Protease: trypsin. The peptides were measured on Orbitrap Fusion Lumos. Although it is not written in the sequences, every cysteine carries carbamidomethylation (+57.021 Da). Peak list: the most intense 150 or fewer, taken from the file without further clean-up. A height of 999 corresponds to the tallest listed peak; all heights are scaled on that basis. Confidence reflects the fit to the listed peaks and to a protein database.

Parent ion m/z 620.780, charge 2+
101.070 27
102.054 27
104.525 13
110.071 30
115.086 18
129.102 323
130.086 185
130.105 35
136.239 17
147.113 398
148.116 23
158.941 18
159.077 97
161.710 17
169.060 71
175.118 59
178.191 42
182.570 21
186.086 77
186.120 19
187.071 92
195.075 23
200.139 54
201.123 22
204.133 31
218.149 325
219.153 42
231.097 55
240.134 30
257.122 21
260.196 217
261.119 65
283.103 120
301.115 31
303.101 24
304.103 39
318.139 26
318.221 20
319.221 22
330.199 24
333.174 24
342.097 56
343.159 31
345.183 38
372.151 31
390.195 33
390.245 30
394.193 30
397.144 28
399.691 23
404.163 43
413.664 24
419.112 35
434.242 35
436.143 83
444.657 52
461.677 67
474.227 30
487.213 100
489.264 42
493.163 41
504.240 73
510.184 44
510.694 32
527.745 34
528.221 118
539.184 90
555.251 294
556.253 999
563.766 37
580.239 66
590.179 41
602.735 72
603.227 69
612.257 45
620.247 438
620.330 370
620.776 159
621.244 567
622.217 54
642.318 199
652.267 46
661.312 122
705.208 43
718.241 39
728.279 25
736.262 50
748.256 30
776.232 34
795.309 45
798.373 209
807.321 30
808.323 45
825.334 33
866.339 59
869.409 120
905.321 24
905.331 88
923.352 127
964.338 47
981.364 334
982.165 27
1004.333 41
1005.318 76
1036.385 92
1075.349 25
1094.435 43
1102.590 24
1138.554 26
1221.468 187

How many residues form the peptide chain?
The peptide is 12 residues long.

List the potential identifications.
DAGQAHGDNDIK
Confidence: 0.99

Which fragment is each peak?
147.113 y1, 260.196 y2, 489.264 y4, 661.312 y6, 798.373 y7, 399.691 y7²⁺, 869.409 y8, 527.745 y10²⁺, 187.071 b2, 372.151 b4, 580.239 b6, 866.339 b9, 981.364 b10, 1094.435 b11, 129.102 y1-H2O, 130.086 y1-NH3, 169.060 b2-H2O, 964.338 b10-NH3, 159.077 a2, 620.776 precursor²⁺, 257.122 int(AGQ), 343.159 int(NDI), 101.070 immonium Q, 110.071 immonium H, 130.105 y1-H2O M+1, 148.116 y1 M+1